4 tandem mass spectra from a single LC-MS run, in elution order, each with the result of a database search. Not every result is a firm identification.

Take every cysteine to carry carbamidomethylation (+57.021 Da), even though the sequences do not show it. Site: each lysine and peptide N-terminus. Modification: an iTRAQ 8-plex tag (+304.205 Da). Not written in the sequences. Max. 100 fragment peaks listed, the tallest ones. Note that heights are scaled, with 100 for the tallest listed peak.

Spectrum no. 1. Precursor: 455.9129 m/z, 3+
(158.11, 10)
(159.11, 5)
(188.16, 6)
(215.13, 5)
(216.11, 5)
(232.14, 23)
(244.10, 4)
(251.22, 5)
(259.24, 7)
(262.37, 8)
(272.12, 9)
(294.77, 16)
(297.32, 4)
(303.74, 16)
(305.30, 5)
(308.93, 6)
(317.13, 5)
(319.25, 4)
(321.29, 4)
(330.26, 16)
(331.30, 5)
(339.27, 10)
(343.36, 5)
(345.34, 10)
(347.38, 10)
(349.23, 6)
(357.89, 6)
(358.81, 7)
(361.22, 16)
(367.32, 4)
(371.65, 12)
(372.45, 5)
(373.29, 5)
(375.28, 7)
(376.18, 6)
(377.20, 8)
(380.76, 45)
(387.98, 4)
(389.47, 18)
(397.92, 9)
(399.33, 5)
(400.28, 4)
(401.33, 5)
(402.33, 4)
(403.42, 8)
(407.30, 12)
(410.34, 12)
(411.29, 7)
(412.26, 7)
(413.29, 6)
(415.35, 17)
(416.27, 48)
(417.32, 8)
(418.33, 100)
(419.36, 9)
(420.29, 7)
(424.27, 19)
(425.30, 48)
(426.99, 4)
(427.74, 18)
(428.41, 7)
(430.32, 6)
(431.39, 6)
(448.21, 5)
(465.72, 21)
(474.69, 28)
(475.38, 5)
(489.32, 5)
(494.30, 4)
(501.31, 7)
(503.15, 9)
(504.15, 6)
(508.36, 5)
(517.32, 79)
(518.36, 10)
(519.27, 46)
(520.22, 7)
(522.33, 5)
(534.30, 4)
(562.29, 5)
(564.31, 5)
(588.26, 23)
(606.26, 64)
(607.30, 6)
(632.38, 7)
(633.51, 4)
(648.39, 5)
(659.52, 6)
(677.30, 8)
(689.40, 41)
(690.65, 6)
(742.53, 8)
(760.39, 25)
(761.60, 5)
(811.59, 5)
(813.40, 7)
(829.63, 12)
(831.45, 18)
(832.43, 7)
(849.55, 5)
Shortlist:
#1 LVN(+0.98)GASASEGR | 98%
Precursor mass error: -2.5 ppm; Cleavages seen: 9 of 10
Peak assignments:
158.11  y1-NH3+
232.14  y2+
294.77  y6-H2O++
303.74  y6++
330.26  y7-H2O++
339.27  y7++
361.22  y3+
380.76  b5++
415.35  b6-H2O++
418.33  b1+
419.36  b1+ isotope
424.27  b6++
425.30  y9++
448.21  y4+
465.72  y10-H2O++
474.69  y10++
489.32  a2+
503.15  b8++
517.32  b2+
518.36  b2+ isotope
519.27  y5+
520.22  y5+ isotope
606.26  y6+
607.30  y6+ isotope
632.38  b3+
677.30  y7+
689.40  b4+
760.39  b5+

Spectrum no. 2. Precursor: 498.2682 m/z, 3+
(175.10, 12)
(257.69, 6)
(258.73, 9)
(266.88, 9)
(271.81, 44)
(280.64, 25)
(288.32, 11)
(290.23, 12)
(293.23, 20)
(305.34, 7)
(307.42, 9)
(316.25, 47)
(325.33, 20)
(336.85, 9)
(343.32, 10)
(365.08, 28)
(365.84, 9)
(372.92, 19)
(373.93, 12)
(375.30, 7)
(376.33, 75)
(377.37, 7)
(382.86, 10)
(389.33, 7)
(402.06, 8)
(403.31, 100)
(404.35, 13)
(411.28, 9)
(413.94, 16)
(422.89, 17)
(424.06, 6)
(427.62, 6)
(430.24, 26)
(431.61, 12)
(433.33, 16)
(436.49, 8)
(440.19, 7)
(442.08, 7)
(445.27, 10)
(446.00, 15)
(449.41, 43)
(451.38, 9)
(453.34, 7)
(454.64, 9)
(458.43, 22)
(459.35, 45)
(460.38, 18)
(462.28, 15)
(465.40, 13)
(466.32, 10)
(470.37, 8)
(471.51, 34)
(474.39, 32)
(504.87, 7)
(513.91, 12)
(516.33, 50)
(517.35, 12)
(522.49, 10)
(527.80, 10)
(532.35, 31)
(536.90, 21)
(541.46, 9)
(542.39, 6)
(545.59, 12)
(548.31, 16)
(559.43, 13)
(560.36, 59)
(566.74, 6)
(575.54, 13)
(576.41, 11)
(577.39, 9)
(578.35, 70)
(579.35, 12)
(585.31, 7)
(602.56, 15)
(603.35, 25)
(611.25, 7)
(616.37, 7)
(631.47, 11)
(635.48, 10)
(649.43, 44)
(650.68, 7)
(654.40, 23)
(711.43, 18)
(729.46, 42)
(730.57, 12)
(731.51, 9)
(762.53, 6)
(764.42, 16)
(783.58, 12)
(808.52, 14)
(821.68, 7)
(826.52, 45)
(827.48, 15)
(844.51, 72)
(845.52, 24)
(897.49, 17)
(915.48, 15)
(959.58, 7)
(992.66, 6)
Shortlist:
#1 ATTADGS(-18.01)SILDR | 55%
#2 ATTADGSS(-18.01)ILDR | 30%
Same sequence; the site is what is uncertain.
Peak assignments under the best match:
175.10  y1+
258.73  y4++
290.23  y2+
336.85  y6++
376.33  b1+
377.37  b1+ isotope
403.31  y3+
404.35  y3+ isotope
411.28  b6++
422.89  y8++
446.00  b7++
449.41  a2+
458.43  y9++
459.35  b2-H2O+
460.38  b2-H2O+ isotope
516.33  y4+
517.35  y4+ isotope
559.43  y11++
560.36  b3-H2O+
578.35  b3+
579.35  b3+ isotope
585.31  y5-H2O+
602.56  b10++
603.35  y5+
631.47  b4-H2O+
649.43  b4+
729.46  y7+
730.57  y7+ isotope
764.42  b5+
844.51  y8+
845.52  y8+ isotope
915.48  y9+
959.58  b8-H2O+

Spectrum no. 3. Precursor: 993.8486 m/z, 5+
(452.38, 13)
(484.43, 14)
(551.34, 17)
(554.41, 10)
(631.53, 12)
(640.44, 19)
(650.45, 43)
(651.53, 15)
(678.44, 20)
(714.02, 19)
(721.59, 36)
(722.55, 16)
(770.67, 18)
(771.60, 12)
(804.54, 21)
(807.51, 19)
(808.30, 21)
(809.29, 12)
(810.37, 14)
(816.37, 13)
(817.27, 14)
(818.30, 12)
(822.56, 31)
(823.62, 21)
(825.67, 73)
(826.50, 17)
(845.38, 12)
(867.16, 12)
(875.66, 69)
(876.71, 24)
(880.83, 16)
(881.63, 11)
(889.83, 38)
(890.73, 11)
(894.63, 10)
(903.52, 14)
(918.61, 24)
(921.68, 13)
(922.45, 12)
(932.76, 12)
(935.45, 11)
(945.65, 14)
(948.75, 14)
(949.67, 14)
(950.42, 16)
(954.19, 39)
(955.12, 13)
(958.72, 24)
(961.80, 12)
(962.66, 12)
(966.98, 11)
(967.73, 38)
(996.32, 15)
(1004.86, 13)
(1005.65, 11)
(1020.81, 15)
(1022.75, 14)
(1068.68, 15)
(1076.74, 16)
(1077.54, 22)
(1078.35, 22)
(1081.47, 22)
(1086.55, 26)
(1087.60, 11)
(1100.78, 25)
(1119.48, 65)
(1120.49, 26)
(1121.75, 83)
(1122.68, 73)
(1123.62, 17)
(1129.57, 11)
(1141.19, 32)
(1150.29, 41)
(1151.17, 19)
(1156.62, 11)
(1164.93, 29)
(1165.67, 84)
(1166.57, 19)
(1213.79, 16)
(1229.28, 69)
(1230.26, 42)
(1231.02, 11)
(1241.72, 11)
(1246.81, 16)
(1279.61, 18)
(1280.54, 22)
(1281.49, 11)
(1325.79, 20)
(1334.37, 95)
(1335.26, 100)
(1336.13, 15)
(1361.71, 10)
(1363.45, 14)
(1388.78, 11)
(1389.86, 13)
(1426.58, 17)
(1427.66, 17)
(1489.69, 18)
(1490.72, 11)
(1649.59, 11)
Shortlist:
#1 M(+15.99)VVATYTCDQCGAETYQPIQSPTFM(+31.99)PLIMCPSQECQTNR | 55%
#2 M(+15.99)VVATYTCDQCGAETYQPIQSPTFMPLIM(+31.99)CPSQECQTNR | 30%
Same sequence; the site is what is uncertain.
Peak assignments under the best match:
452.38  b1+
551.34  b2+
640.44  y10++
650.45  b3+
651.53  b3+ isotope
678.44  y5+
721.59  b4+
722.55  b4+ isotope
804.54  b5-H2O+
807.51  y6+
822.56  b5+
935.45  y7+
954.19  b14++
1068.68  b7-H2O+
1086.55  b7+
1087.60  b7+ isotope
1119.48  y9+
1120.49  y9+ isotope
1121.75  y18++
1150.29  b17++
1229.28  y20++
1279.61  y10+
1334.37  y22++
1361.71  b9+
1489.69  b10+
1490.72  b10+ isotope

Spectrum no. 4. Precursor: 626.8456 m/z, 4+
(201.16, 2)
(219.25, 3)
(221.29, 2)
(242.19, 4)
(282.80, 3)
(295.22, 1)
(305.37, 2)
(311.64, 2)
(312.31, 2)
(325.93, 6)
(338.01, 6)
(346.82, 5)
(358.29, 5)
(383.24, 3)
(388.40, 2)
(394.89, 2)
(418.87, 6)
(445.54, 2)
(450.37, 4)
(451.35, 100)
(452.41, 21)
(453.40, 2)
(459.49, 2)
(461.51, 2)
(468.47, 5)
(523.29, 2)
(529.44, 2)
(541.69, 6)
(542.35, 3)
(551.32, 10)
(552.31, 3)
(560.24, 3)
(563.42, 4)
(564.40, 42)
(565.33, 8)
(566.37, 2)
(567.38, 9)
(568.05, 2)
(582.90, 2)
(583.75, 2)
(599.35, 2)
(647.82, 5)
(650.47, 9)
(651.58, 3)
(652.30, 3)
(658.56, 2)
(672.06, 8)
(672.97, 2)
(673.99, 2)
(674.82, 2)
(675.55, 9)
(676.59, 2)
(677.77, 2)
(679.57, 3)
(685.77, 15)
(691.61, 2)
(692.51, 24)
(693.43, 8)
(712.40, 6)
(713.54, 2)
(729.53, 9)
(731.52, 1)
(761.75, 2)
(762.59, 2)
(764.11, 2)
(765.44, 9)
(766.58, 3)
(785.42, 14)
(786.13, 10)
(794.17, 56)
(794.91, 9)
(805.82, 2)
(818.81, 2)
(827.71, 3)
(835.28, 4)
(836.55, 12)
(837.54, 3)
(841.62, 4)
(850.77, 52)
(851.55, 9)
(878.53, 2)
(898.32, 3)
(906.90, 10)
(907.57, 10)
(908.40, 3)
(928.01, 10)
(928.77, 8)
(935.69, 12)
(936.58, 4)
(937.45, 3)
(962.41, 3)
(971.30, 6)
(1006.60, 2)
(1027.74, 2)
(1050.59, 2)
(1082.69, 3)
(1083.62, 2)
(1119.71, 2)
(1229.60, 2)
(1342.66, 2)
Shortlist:
#1 M(+15.99)VVDAVM(+31.99)MLDELLQLK | 50%
#2 M(+15.99)VVDAVMM(+31.99)LDELLQLK | 40%
Same sequence; the site is what is uncertain.
Peak assignments under the best match:
282.80  y2++
346.82  y3++
451.35  y1+
452.41  y1+ isotope
523.29  a2+
551.32  b2+
552.31  b2+ isotope
564.40  y2+
565.33  y2+ isotope
650.47  b3+
651.58  b3+ isotope
672.06  b9++
675.55  y3-NH3+
676.59  y3-NH3+ isotope
692.51  y3+
693.43  y3+ isotope
729.53  b10++
765.44  b4+
766.58  b4+ isotope
794.17  b11++
836.55  b5+
837.54  b5+ isotope
850.77  b12++
906.90  b13++
928.01  y13++
935.69  b6+
936.58  b6+ isotope
1229.60  b8+
1342.66  b9+

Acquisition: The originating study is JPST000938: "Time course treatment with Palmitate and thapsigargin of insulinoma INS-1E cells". This sample is of Rattus rattus origin. Sample conditions: material: INS-1E insulinoma cells; strain: INS-1E. Protease for the digest: trypsin. Instrument and fragmentation method: LTQ Orbitrap Velos, CID. MS2 resolution: low (0.5 m/z tolerance).